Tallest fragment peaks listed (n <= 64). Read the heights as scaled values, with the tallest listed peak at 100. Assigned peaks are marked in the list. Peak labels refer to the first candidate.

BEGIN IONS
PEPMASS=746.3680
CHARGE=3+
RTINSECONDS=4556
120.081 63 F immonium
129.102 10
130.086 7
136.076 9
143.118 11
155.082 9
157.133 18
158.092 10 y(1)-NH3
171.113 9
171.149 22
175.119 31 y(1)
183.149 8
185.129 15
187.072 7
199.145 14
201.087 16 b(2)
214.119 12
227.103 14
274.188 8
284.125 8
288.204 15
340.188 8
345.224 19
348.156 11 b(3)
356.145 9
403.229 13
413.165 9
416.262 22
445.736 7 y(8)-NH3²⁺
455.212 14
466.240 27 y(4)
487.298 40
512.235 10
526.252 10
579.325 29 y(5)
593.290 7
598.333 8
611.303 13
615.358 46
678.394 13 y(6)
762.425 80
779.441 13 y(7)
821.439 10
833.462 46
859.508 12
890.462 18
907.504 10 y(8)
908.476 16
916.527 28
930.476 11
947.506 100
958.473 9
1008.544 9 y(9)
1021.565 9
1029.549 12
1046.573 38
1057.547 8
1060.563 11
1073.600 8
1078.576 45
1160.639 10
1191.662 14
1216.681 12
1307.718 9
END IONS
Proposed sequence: AEFFSFGTNDLTQTVLGFSR [probable]
Mods: none; Chemical formula: C102H149N25O32; Precursor error: +0.9 ppm; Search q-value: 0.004; Protein match: Pyruvate, phosphate dikinase (GQ588_03370, A0A857DGC1); Organism: Dehalobacter restrictus; Termini: one end was not made by the enzyme

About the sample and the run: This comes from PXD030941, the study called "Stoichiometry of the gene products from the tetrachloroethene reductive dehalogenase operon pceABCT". Organism: Dehalobacter restrictus. The peptides come from proteins digested with trypsin. Peptides were fragmented with HCD and the spectra were recorded on Orbitrap Exploris 480.